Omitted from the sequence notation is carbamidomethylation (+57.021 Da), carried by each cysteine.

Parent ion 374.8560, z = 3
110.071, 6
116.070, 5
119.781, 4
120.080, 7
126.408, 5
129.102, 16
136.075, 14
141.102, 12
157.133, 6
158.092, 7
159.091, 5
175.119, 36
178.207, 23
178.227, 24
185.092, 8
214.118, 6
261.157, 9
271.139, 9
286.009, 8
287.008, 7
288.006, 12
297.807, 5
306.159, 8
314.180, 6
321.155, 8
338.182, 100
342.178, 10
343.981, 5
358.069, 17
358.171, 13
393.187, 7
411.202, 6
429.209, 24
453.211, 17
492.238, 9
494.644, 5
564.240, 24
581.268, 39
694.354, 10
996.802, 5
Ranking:
#1 DK[+114.0429]ALQDYR (confidence 99%)
Chemical formula: C47H75N15O17 | Monoisotopic mass: 1121.5465 Da | Precursor error: -0.3 ppm | Bond coverage: 6 of 7 | From protein: 26S proteasome regulatory subunit 10B (PSMC6, P62333) | Position in protein: 6-13 | Organism: Homo sapiens | Measured neutral mass: 1121.546 Da | Stretches of unproven order: D1-K2
Fragment ions: imm Y 136.075 | y1-NH3 158.092 | y1 175.119 | int(K[+114.0429]A) 314.180 | y2-NH3 321.155 | y2 338.182 | b2 358.171 | b3-H2O 411.202 | b3 429.209 | y3 453.211 | y4-NH3 564.240 | y4 581.268 | y5 694.354

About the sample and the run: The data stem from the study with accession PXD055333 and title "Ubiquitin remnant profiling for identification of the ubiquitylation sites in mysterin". The specimen is from Homo sapiens. Sample details: strain: HEK293T; material: cells; genotype: mysterin RING finger and RZ finger mutant (H4014N/H4509A) overexpression; extract: K-ε-GG ubiquitin remnant peptide enrichment. The peptides come from proteins digested with trypsin. Fragmentation: HCD; instrument: Orbitrap Fusion Lumos.